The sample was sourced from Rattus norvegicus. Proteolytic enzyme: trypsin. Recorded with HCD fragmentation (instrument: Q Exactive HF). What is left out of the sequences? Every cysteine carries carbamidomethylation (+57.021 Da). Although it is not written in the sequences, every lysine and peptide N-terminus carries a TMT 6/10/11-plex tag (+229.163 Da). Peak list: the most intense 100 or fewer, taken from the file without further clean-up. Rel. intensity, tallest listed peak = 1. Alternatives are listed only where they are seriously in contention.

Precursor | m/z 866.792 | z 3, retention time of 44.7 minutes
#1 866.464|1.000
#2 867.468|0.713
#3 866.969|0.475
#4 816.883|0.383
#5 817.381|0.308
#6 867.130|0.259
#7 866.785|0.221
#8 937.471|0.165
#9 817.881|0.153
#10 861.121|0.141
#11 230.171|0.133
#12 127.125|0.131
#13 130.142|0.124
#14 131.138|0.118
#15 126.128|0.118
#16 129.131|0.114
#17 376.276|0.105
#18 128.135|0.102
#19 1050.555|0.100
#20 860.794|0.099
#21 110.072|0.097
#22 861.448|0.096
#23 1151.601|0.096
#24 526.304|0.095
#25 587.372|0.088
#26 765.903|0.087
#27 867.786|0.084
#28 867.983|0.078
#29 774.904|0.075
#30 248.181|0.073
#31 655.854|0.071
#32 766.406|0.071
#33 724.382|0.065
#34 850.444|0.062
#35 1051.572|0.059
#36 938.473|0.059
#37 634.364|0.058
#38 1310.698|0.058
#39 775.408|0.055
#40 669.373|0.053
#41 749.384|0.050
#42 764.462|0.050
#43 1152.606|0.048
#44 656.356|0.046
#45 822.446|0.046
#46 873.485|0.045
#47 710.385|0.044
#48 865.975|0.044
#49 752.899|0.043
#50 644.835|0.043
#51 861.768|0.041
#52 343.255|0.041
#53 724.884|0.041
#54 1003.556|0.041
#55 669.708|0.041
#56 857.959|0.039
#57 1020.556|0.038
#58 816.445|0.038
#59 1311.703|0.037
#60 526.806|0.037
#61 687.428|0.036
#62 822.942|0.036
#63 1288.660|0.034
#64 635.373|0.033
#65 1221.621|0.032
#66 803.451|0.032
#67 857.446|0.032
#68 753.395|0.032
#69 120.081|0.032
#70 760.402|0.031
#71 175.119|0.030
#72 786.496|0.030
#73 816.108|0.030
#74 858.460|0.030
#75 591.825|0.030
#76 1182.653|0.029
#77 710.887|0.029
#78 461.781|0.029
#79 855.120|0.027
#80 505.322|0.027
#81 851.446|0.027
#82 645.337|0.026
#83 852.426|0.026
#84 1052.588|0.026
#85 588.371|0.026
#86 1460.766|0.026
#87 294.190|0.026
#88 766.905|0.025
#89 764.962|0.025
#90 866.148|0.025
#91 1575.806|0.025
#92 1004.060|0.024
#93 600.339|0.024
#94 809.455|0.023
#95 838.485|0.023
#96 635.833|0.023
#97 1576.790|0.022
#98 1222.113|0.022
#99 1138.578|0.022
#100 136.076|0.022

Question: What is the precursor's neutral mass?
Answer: In daltons, 2597.354, from (m/z − 1.00728) × 3.

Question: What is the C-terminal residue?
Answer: That is lysine (K).

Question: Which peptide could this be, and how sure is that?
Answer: LLSHLEEMQHTISTDEEK - 0.99

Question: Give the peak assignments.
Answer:
866.785 parent 3+
937.471 y6
861.121 parent-H2O 3+ isotope
230.171 intact tag
127.125 reporter
130.142 reporter
131.138 reporter
126.128 reporter
129.131 reporter
376.276 y1
128.135 reporter
1050.555 y7
860.794 parent-H2O 3+
110.072 immonium H
861.448 parent-H2O 3+ 2nd isotope
1151.601 y8
526.304 b7 2+
765.903 b11-H2O 2+
774.904 b11 2+
655.854 b9 2+
766.406 b11-H2O 2+ isotope
724.382 b10 2+
850.444 y5
938.473 y6 isotope
634.364 y3
1310.698 b9
775.408 b11 2+ isotope
749.384 y4
1152.606 y8 isotope
656.356 b9 2+ isotope
822.446 b12-H2O 2+
644.835 y9 2+
343.255 b1
724.884 b10 2+ isotope
1311.703 b9 isotope
526.806 b7 2+ isotope
822.942 b12-H2O 2+ isotope
1288.660 y9
635.373 y3 isotope
591.825 b8 2+
1182.653 b8
461.781 b6 2+
505.322 y2
851.446 y5 isotope
645.337 y9 2+ isotope
766.905 b11-H2O 2+ 2nd isotope
635.833 y9-H2O 2+

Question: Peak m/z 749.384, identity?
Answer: Assignment for m/z 749.384: y4, i.e. the last 4 residues (DEEK), charge 1+.

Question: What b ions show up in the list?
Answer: b1, b6, b7, b8, b9, b10 and b11.

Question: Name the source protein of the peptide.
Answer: Rho guanine nucleotide exchange factor 1 (Arhgef1, Q9Z1I6), residues 195 to 212.

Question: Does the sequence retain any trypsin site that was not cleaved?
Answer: Missed cleavages: none.